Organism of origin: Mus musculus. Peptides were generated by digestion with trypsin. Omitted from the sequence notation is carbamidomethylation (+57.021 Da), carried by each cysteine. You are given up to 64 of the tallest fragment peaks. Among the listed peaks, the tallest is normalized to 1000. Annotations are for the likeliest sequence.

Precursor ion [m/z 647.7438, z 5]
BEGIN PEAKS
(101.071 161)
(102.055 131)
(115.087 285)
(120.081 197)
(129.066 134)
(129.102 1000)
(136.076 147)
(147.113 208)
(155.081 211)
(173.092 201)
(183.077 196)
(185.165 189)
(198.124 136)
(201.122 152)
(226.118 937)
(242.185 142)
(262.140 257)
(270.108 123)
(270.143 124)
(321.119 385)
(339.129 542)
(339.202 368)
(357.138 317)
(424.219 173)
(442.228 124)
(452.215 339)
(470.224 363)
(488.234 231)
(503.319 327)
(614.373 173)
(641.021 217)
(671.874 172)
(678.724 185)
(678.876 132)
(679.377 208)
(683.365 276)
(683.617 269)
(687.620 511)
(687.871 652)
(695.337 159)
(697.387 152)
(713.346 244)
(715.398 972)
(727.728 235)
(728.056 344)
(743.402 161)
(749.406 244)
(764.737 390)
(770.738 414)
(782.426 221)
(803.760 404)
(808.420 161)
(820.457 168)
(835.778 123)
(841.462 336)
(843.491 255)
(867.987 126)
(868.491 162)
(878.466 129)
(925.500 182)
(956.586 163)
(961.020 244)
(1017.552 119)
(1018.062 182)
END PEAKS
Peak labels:
147.113  y(1)+
262.140  y(2)+
503.319  y(4)+
715.398  y(6)+
843.491  y(7)+
956.586  y(8)+
614.373  y(11)++
867.987  y(15)++
961.020  y(17)++
641.021  y(17)+++
1017.552  y(18)++
727.728  y(19)+++
770.738  y(20)+++
803.760  y(21)+++
841.462  y(22)+++
488.234  b(5)+
713.346  b(7)+
925.500  b(9)+
129.102  y(1)-H2O+
697.387  y(6)-H2O+
183.077  b(2)-H2O+
270.108  b(3)-H2O+
357.138  b(4)-H2O+
470.224  b(5)-H2O+
695.337  b(7)-H2O+
808.420  b(8)-H2O+
102.055  a(1)+
173.092  a(2)+
198.124  PQ-CO internal
201.122  SL internal
226.118  PQ internal
242.185  LK internal
339.202  LPQ internal
101.071  immonium Q
728.056  y(19)+++ M+1
868.491  y(15)++ M+1
1018.062  y(18)++ M+1
Possible peptides:
* EASSLPQLVEM[Oxidation]IADHQIETGLLKPDLKDK, confident, 99%
PTMs: oxidation on M11
Error: -0.8 ppm
Matched intensity: 61%
Backbone bonds with an ion: 15 of 28
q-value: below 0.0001
Protein match: Electrogenic sodium bicarbonate cotransporter 1 (Slc4a4, O88343)